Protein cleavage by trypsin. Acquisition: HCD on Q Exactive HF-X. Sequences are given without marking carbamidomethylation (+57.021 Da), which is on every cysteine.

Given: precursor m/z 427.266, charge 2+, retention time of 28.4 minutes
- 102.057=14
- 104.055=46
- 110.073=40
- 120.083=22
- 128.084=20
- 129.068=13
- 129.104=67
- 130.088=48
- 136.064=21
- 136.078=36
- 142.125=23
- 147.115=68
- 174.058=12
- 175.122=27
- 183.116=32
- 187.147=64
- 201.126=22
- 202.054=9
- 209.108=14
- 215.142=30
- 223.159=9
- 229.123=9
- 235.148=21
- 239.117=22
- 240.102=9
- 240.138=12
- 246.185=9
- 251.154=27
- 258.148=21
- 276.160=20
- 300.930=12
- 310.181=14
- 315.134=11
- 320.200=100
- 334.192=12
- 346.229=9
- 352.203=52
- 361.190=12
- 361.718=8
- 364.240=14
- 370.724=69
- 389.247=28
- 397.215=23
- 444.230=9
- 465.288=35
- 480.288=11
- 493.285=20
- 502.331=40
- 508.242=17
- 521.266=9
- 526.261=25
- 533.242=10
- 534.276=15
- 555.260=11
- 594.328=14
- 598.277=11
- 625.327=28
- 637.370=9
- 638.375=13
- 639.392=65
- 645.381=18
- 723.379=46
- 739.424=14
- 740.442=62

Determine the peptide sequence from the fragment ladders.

Precursor m/z 427.266 at 2+ works out to 852.517 Da neutral mass.

y series, reading in from the C-terminus, initial value water plus a proton (19.018):
y1 147.115: +128.097 = K
y2 276.160: +129.045 = E
y3 389.247: +113.087 = L/I
y4 502.331: +113.084 = L/I
y5 639.392: +137.061 = H
y6 740.442: +101.050 = T
MH+ exceeds the last y ion by 113.08, corresponding to L/I

Reading the b ions from the N-terminus, with a proton (1.007) as the start:
b2 215.142: +214.135 = a gap that fits L/I + T (order open)
b3 352.203: +137.061 = H
b4 465.288: +113.085 = L/I
(MH+ - H2O) less the final b ion: 370.23 = a gap (residues unknown)

The matching peptide is ITHLIEK; 852.507 Da is its calculated mass. The masses do not tell L from I, so that choice is not read from the ladders.

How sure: 0.99
Matched peaks:
320.200: y5^2+
370.724: y6^2+
147.115: y1
129.104: y1-H2O
639.392: y5
187.147: a2
740.442: y6
352.203: b3
130.088: y1-NH3
110.073: Imm-H
502.331: y4
465.288: b4
215.142: b2
389.247: y3
251.154: int. HL
239.117: int. TH
258.148: y2-H2O
493.285: int. HLIE
276.160: y2
102.057: Imm-E
364.240: int. HLI
334.192: b3-H2O
223.159: int. HL-CO
361.718: y6-H2O^2+